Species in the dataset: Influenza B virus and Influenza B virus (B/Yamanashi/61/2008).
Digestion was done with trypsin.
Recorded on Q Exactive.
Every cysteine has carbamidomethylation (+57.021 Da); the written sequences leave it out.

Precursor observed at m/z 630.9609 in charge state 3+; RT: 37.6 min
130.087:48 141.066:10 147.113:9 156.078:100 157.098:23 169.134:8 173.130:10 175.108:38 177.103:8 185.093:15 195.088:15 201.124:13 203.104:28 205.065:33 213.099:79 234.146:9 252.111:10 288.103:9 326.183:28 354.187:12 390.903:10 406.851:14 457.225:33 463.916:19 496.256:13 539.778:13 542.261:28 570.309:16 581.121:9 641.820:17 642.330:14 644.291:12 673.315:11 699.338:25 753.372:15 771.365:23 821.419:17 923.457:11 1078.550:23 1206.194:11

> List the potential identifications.
TTM(+15.99)GSDGFSGLNHIMIGH
Match probability: 99%

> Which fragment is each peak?
156.078 y1
175.108 a2
185.093 b2-H2O
195.088 y2-H2O
203.104 b2
205.065 int(M(+15.99)G)
213.099 y2
252.111 int(NH)
326.183 y3
354.187 y6 2+
457.225 y4
539.778 y10 2+
570.309 y5
641.820 y12 2+
699.338 y13 2+
771.365 y15 2+
821.419 y7
1078.550 y10

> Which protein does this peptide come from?
Nucleoprotein (NP, A0A6G9JWQ2, Influenza B), residues 184 to 201.

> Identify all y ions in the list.
y1, y2, y3, y4, y5, y6, y7, y10, y12, y13 and y15.